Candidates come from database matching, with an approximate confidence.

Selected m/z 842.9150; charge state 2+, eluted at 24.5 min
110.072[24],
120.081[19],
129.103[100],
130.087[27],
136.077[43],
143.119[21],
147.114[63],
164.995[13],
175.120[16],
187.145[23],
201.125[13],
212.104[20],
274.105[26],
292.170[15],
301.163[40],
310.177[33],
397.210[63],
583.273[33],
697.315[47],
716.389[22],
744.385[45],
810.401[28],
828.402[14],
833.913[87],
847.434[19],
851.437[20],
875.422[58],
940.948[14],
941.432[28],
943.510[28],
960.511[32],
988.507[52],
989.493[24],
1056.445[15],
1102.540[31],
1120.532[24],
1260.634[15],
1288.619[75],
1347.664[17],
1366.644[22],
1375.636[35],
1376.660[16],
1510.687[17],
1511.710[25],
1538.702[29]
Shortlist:
1) SGRW[Oxidation]QIMINGESYK, probability 0.75
2) SGRWQIM[Oxidation]INGESYK, probability 0.20
Positional isomers that this scan does not fully resolve.
Protein: Adenylyl-sulfate reductase subunit alpha (aprA, A0A4P6HRV0)
Fragment annotation (best match):
y1	147.114
y2	310.177
y3	397.210
y5	583.273
y6	697.315
y7	810.401
y8	941.432
b3	301.163
b6	744.385
b7	875.422
b8	988.507
b9	1102.540
b11	1288.619
b12	1375.636
b13	1538.702
y1-H2O	129.103
y1-NH3	130.087
y11-H2O	1366.644
a6	716.389
a8	960.511
precursor-H2O(2+)	833.913
internal GES	274.105
Y immonium	136.077

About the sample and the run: Sample details: material: cells; genotype: wild type; treatment: electron donor: methanol; dose: 20 mM; medium: sulfate basal medium with cobalt and vitamin B12; time: mid-exponential phase. The protease here was trypsin. MS2 spectra: HCD, acquired on Orbitrap Exploris 480.